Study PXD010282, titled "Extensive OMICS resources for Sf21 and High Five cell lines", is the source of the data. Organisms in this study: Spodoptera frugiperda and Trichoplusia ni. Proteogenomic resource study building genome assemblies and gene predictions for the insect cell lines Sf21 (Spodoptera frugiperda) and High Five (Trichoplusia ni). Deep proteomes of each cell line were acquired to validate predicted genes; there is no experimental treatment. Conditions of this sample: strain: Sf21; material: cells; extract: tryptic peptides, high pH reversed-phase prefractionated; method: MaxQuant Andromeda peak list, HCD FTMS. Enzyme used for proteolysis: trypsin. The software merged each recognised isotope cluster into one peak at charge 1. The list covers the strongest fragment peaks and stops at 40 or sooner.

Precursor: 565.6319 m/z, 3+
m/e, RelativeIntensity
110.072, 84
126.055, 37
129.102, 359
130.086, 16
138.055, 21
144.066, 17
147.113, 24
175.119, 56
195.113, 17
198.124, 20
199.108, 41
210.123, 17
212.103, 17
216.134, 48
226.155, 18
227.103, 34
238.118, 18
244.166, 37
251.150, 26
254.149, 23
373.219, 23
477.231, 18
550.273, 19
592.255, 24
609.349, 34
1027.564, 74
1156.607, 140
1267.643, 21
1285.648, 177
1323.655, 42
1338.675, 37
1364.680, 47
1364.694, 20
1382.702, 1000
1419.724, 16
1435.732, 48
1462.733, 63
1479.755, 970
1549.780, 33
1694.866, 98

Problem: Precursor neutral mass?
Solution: Taking the proton mass 1.00728 off the m/z and then multiplying by 3 gives 1693.874 Da.

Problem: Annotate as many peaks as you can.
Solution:
175.119: y1 +R
373.219: y3 +PT
1027.564: y9
1156.607: y10 +E
1285.648: y11 +E
1382.702: y12 +P
1479.755: y13 +P
216.134: b2 +SK
1419.724: b13
609.349: y5-NH3
1267.643: y11-H2O
1364.694: y12-H2O
1462.733: y13-NH3
198.124: b2-H2O
199.108: b2-NH3
195.113: internal PP
226.155: internal KP
227.103: internal PE

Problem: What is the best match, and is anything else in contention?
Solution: SKPPEETQTAPRPTR - very high

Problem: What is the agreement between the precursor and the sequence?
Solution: Error -0.5 ppm vs. calculated m/z 565.6322.